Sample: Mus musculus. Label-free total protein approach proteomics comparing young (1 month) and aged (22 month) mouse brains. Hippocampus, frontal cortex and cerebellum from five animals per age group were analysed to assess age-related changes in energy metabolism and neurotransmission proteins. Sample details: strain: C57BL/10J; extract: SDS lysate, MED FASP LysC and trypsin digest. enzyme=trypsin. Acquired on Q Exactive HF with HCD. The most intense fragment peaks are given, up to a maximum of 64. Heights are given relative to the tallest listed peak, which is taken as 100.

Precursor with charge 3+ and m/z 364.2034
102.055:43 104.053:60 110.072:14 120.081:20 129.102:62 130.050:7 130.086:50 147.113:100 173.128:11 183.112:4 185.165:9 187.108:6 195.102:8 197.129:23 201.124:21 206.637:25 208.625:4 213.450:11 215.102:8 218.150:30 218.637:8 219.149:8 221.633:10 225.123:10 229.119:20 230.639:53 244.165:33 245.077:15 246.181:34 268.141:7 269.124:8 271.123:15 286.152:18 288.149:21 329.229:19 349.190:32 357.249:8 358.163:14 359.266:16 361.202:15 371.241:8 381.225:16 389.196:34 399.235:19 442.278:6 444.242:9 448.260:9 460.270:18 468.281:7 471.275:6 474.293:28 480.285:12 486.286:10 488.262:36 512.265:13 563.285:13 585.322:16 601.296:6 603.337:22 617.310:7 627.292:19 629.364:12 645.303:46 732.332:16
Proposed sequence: MRTVEDLVK
How sure: very high
Monoisotopic mass: 1089.5852 Da | Precursor mass error: +2.9 ppm | Explained intensity: 55% | Cleavages seen: 8 of 8 | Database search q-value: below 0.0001 | From protein: Nesprin-1 (Syne1, Q6ZWR6) | Observed mass: 1089.588 Da
Assigned peaks:
  147.11 y1
  246.18 y2
  359.27 y3
  474.29 y4
  603.34 y5
  480.29 y8++
  288.15 b2
  389.20 b3
  195.10 b3++
  488.26 b4
  617.31 b5
  732.33 b6
  129.10 y1-H2O
  130.09 y1-NH3
  585.32 y5-H2O
  471.28 y8-H2O++
  271.12 b2-NH3
  358.16 b6-NH3++
  361.20 a3
  460.27 a4
  173.13 internal TV-CO
  183.11 internal TV-H2O
  201.12 internal TV
  229.12 internal VE
  245.08 internal ED
  102.06 imm(E)
  104.05 imm(M)
Probable co-eluting peptide: ERLMDVMAK/3 at m/z 364.86, with y2 218.15, b2 286.15, y3 349.19, b3 399.24, y4 448.26, y5 563.29, b5 645.30